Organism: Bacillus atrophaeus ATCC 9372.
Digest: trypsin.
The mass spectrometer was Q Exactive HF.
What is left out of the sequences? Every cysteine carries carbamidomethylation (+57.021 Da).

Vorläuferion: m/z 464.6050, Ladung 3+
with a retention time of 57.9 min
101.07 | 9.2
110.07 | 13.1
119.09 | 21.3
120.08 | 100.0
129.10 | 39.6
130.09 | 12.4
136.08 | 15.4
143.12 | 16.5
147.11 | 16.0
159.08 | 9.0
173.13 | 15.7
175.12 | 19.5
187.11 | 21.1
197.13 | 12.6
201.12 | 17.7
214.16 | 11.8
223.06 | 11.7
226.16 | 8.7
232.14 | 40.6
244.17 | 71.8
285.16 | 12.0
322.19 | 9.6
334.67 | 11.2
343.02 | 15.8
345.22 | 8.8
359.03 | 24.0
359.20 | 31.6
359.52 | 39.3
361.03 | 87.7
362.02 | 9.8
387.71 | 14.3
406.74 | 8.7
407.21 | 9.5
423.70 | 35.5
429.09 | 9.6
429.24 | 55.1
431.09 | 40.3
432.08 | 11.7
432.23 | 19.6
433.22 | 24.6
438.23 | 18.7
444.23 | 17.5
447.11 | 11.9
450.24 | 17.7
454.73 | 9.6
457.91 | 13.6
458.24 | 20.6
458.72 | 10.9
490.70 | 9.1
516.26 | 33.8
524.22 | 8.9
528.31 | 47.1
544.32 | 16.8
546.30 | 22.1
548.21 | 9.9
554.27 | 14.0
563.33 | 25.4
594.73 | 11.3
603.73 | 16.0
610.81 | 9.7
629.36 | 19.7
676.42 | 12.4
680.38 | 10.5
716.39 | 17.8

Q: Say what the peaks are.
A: 147.11: y1, 244.17: y2, 429.24: y4, 528.31: y5, 629.36: y6, 716.39: y7, 450.24: b4, 563.33: b5, 676.42: b6, 129.10: y1-18, 130.09: y1-17, 226.16: y2-18, 432.23: b4-18, 433.22: b4-17, 546.30: b5-17, 101.07: a1, 214.16: a2, 285.16: int(VGQ), 322.19: int(LHA), 110.07: imm. H

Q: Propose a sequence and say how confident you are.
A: QLHALLSTVGQPK (firm, 99%)